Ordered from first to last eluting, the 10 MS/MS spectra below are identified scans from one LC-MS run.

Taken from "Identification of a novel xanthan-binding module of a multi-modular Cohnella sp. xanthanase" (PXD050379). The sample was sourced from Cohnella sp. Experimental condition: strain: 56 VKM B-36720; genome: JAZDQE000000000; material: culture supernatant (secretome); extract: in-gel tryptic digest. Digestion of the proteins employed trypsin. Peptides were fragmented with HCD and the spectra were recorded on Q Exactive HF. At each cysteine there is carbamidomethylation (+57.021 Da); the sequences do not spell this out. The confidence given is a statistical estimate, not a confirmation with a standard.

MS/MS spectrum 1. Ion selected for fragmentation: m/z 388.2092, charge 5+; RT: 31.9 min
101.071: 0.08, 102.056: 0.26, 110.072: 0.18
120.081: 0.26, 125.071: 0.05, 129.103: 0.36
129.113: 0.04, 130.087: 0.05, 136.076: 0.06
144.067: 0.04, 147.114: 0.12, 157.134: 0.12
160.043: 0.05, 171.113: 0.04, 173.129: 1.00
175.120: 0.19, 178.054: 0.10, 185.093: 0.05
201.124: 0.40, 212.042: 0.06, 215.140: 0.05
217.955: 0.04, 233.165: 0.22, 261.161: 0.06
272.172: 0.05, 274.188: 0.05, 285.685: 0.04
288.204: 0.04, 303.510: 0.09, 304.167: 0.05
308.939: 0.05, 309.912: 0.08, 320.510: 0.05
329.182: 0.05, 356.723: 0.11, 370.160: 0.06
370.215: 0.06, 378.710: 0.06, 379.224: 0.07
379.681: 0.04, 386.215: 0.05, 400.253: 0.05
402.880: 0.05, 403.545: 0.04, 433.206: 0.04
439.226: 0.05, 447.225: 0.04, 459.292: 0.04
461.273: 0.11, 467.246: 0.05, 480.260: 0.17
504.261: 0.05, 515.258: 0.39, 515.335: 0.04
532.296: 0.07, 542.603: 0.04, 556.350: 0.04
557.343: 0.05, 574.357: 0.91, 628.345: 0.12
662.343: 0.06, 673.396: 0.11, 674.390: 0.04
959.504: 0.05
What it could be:
1. ALKDGLDQHPSITKEER 90%
Matched peaks: 101.071 -> immonium Q | 102.056 -> immonium E | 110.072 -> immonium H | 129.113 -> immonium R | 157.134 -> a2 | 175.120 -> y1 | 304.167 -> y2 | 320.510 -> y8+++ | 433.206 -> y3 | 447.225 -> y11+++ | 480.260 -> y8++ | 662.343 -> y5 | 959.504 -> y8

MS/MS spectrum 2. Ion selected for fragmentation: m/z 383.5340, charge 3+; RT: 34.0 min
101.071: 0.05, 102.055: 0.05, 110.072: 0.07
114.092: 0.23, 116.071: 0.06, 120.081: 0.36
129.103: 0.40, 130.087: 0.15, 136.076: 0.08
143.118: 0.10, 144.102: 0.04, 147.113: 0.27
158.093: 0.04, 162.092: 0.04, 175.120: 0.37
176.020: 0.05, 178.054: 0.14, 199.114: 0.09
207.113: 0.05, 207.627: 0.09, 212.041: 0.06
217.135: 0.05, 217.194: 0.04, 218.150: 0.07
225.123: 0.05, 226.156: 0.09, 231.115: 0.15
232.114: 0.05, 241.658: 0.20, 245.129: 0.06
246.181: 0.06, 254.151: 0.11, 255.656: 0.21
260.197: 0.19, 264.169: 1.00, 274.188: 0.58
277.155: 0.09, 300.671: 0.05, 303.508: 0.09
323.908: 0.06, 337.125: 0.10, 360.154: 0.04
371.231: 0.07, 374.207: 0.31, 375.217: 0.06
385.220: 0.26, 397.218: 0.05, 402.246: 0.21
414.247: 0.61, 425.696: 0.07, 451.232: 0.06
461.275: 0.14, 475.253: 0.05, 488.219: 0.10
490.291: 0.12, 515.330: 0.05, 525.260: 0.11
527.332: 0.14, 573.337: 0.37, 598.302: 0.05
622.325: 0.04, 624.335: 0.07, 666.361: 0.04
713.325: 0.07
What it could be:
1. VKAHDFFER 90%
Matched peaks: 102.055 -> immonium E | 110.072 -> immonium H | 120.081 -> immonium F | 158.093 -> y1-NH3 | 175.120 -> y1 | 425.696 -> y6++ | 451.232 -> y3 | 525.260 -> y8++ | 598.302 -> y4 | 713.325 -> y5

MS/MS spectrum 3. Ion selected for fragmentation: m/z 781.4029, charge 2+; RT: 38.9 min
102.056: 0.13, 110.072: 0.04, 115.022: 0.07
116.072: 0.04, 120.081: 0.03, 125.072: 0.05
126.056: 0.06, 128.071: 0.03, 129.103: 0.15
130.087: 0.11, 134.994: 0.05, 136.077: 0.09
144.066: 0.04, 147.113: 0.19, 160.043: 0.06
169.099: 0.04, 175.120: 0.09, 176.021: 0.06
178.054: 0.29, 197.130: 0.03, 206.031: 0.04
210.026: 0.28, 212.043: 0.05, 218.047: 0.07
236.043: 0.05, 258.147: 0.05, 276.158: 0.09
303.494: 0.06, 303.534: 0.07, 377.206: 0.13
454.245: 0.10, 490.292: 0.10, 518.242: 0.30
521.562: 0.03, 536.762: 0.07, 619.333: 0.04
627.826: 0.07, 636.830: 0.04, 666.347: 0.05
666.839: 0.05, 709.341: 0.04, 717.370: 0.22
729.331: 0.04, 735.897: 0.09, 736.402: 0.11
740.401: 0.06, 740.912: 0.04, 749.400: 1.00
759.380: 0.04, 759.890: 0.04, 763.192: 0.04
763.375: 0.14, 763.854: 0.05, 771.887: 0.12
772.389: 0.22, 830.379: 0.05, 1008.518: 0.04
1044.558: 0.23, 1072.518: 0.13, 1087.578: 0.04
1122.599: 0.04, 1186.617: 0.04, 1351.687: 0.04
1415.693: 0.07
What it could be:
1. M(+15.99)RVDPNTLELTEK 99%
Matched peaks: 102.056 -> immonium E | 129.103 -> y1-H2O | 130.087 -> y1-NH3 | 147.113 -> y1 | 258.147 -> y2-H2O | 276.158 -> y2 | 377.206 -> y3 | 454.245 -> b4-CH4SO | 490.292 -> y4 | 518.242 -> b4 | 536.762 -> b9++ | 619.333 -> y5 | 729.331 -> b6 | 749.400 -> prec-CH4SO++ | 772.389 -> prec-H2O++ | 830.379 -> b7 | 1008.518 -> b9-CH4SO | 1044.558 -> y9 | 1072.518 -> b9 | 1351.687 -> b12-CH4SO | 1415.693 -> b12

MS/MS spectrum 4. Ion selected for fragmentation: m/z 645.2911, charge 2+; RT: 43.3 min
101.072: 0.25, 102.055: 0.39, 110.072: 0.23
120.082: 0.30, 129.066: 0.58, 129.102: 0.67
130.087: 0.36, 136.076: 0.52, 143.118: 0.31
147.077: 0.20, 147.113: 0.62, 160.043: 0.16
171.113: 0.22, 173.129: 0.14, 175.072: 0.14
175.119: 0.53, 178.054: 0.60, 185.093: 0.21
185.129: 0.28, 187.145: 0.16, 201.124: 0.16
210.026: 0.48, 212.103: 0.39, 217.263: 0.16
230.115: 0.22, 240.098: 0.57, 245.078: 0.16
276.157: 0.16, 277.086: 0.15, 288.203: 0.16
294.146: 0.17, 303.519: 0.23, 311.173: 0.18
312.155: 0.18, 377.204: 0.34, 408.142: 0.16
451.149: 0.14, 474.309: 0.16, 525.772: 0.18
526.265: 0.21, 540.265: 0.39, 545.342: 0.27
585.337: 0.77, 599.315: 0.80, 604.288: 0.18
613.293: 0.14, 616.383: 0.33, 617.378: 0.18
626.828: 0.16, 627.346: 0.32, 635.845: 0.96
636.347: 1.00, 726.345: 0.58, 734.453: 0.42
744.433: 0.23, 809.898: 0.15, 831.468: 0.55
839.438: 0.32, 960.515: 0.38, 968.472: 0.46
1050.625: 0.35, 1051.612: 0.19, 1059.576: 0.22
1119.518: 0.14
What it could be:
1. SSM(+15.99)ELWYTEK 99%
Matched peaks: 102.055 -> immonium E | 129.102 -> y1-H2O | 130.087 -> y1-NH3 | 136.076 -> immonium Y | 147.077 -> a2 | 147.113 -> y1 | 175.072 -> b2 | 276.157 -> y2 | 377.204 -> y3 | 451.149 -> b4 | 540.265 -> y4 | 613.293 -> prec-CH4SO++ | 726.345 -> y5 | 839.438 -> y6 | 968.472 -> y7

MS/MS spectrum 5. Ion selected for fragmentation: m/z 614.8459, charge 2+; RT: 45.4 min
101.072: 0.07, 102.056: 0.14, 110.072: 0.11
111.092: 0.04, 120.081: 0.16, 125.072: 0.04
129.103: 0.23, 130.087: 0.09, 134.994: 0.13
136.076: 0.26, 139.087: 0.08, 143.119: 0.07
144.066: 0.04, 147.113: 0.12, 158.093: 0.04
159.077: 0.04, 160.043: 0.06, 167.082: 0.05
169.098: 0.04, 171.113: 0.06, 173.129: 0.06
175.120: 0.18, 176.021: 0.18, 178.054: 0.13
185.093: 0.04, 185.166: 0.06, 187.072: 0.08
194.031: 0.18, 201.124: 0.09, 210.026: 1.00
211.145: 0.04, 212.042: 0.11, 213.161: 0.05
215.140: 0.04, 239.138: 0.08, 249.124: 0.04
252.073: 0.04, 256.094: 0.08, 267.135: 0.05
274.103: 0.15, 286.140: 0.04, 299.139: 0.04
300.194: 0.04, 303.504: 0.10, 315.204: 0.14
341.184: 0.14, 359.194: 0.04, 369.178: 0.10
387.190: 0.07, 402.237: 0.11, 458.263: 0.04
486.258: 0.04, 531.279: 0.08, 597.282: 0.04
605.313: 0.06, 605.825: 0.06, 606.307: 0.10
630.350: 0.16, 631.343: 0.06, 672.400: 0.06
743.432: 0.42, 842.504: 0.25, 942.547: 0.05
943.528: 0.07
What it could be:
1. ADSLVIVESPAK 99%
Matched peaks: 102.056 -> immonium E | 129.103 -> y1-H2O | 130.087 -> y1-NH3 | 147.113 -> y1 | 159.077 -> a2 | 187.072 -> b2 | 201.124 -> y2-NH3 | 256.094 -> b3-H2O | 274.103 -> b3 | 300.194 -> int. SLV | 315.204 -> y3 | 359.194 -> a4 | 369.178 -> b4-H2O | 387.190 -> b4 | 402.237 -> y4 | 458.263 -> a5 | 486.258 -> b5 | 531.279 -> y5 | 630.350 -> y6 | 743.432 -> y7 | 842.504 -> y8

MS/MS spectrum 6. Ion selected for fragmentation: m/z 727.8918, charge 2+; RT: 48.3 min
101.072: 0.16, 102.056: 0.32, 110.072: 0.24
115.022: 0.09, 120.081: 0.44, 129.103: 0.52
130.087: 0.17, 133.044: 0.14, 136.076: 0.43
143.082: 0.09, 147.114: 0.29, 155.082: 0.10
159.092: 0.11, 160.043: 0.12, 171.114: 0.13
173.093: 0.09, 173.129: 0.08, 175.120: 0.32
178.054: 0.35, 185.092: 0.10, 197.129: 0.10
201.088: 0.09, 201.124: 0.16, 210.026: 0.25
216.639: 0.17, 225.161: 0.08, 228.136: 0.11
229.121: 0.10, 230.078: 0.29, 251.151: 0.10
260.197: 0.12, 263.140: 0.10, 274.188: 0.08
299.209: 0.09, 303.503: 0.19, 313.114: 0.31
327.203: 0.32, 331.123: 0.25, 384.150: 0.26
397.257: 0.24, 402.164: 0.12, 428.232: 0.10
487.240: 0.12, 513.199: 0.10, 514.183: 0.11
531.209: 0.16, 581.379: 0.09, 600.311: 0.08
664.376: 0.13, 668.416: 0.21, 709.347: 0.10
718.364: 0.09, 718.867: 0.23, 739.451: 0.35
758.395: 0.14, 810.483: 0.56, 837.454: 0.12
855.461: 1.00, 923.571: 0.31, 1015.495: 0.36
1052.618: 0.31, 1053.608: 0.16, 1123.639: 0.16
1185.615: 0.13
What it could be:
1. GVIGLCPPDVQTAK 90%
Matched peaks: 101.072 -> immonium Q | 129.103 -> a2 | 130.087 -> y1-NH3 | 133.044 -> immonium C(cam) | 147.114 -> y1 | 201.124 -> y2-NH3 | 299.209 -> a4 | 327.203 -> b4 | 428.232 -> y8++ | 600.311 -> b6 | 758.395 -> y7 | 837.454 -> y8-H2O | 855.461 -> y8 | 1015.495 -> y9 | 1185.615 -> y11

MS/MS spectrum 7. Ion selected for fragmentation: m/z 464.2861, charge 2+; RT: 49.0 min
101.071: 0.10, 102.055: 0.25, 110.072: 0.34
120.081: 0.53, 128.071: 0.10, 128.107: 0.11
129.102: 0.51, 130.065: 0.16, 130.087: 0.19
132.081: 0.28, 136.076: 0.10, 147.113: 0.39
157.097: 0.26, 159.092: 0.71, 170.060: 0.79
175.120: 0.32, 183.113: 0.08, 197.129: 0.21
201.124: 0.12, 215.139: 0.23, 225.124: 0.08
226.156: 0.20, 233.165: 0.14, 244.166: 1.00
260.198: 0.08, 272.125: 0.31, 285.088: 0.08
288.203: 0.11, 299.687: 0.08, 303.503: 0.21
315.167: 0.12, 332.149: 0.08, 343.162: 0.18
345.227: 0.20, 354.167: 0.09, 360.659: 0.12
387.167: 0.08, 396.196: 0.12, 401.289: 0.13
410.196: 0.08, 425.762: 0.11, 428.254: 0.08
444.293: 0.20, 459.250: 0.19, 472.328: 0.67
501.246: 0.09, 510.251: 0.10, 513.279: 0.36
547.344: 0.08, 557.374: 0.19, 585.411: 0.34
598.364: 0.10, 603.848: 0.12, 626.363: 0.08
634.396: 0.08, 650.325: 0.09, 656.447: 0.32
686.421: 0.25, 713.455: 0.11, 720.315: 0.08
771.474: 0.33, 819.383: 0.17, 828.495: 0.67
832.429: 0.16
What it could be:
1. VGDAIAILR 99%
Matched peaks: 129.102 -> a2 | 157.097 -> b2 | 175.120 -> y1 | 272.125 -> b3 | 288.203 -> y2 | 315.167 -> a4 | 343.162 -> b4 | 401.289 -> y3 | 472.328 -> y4 | 585.411 -> y5 | 656.447 -> y6 | 771.474 -> y7 | 828.495 -> y8

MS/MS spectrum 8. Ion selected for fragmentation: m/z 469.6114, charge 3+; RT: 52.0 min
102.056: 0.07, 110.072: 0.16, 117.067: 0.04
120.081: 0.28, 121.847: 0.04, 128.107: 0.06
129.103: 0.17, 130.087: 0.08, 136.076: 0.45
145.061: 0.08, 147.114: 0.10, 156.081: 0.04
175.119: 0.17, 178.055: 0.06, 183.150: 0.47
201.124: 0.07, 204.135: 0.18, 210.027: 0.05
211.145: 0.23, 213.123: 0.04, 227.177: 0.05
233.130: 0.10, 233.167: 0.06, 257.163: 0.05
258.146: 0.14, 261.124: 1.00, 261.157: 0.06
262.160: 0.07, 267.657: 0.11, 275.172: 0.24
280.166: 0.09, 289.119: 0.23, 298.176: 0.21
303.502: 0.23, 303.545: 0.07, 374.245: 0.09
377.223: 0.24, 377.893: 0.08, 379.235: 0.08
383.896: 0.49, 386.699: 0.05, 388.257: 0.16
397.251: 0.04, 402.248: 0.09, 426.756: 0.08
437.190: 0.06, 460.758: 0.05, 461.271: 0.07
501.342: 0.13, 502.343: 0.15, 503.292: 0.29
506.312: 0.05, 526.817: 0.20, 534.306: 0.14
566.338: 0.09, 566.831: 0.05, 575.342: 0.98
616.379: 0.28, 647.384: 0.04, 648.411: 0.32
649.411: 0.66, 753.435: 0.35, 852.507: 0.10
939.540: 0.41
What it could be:
1. SGLPISVHLTLNR 99%
Matched peaks: 110.072 -> immonium H | 117.067 -> a2 | 145.061 -> b2 | 175.119 -> y1 | 258.146 -> b3 | 280.166 -> int. PIS-H2O | 298.176 -> int. PIS | 377.223 -> y6++ | 383.896 -> y10+++ | 402.248 -> y3 | 426.756 -> y7++ | 461.271 -> y8-H2O++ | 503.292 -> y4 | 526.817 -> y9++ | 534.306 -> int. PISVH | 566.338 -> y10-H2O++ | 566.831 -> y10-NH3++ | 575.342 -> y10++ | 616.379 -> y5 | 647.384 -> int. PISVHL | 753.435 -> y6 | 852.507 -> y7 | 939.540 -> y8

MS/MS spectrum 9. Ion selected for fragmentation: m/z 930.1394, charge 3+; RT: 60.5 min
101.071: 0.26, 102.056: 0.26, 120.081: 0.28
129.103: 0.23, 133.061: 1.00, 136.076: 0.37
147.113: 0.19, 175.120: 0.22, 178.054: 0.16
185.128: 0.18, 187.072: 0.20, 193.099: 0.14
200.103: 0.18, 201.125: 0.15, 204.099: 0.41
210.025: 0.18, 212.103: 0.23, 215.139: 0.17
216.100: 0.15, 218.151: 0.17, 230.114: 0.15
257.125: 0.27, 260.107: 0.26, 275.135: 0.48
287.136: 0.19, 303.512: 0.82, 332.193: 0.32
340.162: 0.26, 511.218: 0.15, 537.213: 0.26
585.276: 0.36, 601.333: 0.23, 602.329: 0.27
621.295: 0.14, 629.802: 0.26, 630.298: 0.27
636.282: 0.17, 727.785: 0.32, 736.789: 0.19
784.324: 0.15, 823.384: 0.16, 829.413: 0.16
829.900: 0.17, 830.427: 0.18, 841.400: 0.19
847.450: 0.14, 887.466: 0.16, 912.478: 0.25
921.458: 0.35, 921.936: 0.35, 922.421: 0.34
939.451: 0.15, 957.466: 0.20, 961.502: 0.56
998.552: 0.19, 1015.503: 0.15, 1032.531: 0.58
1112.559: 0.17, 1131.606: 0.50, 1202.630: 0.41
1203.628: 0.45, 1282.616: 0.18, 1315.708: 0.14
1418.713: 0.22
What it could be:
1. QAEAQQTTVTEAISQAVANSSLDLNAK 90%
Matched peaks: 101.071 -> a1 | 102.056 -> immonium E | 129.103 -> y1-H2O | 147.113 -> y1 | 200.103 -> b2 | 201.125 -> y2-NH3 | 218.151 -> y2 | 287.136 -> int. SQA | 332.193 -> y3 | 511.218 -> b5-NH3 | 830.427 -> y8-NH3 | 847.450 -> y8 | 939.451 -> b9-H2O | 957.466 -> b9 | 961.502 -> y9 | 1015.503 -> y10-NH3 | 1032.531 -> y10 | 1131.606 -> y11 | 1202.630 -> y12 | 1203.628 -> y12 13C

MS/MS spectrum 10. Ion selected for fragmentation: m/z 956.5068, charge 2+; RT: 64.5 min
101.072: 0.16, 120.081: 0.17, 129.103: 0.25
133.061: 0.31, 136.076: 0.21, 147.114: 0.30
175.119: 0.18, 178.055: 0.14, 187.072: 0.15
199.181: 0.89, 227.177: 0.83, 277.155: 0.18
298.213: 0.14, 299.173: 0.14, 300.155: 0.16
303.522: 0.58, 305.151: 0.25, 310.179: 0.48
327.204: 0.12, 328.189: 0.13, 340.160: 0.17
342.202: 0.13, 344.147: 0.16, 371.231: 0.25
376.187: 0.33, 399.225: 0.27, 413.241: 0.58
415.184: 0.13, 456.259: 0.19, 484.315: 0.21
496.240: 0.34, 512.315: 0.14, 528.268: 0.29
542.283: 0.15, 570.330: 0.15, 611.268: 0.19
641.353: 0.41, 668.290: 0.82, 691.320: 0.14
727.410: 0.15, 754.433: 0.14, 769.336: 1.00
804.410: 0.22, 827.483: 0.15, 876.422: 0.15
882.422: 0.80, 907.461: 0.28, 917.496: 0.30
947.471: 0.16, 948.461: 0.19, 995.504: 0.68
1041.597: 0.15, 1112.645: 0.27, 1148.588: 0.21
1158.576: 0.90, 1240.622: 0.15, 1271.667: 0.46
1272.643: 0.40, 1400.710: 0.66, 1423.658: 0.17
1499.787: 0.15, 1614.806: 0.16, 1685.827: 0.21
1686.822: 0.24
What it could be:
1. LLADVELYLLTGDADYK 99%
Matched peaks: 129.103 -> y1-H2O | 136.076 -> immonium Y | 147.114 -> y1 | 187.072 -> int. AD | 199.181 -> a2 | 227.177 -> b2 | 277.155 -> int. LY | 298.213 -> b3 | 300.155 -> int. LAD | 310.179 -> y2 | 342.202 -> int. VEL | 344.147 -> int. DVE | 399.225 -> int. LADV | 413.241 -> b4 | 415.184 -> int. ADVE | 484.315 -> a5 | 496.240 -> y4 | 512.315 -> b5 | 611.268 -> y5 | 641.353 -> b6 | 668.290 -> y6 | 754.433 -> b7 | 769.336 -> y7 | 882.422 -> y8 | 917.496 -> b8 | 995.504 -> y9 | 1158.576 -> y10 | 1271.667 -> y11 | 1400.710 -> y12 | 1499.787 -> y13 | 1614.806 -> y14 | 1685.827 -> y15 | 1686.822 -> y15 13C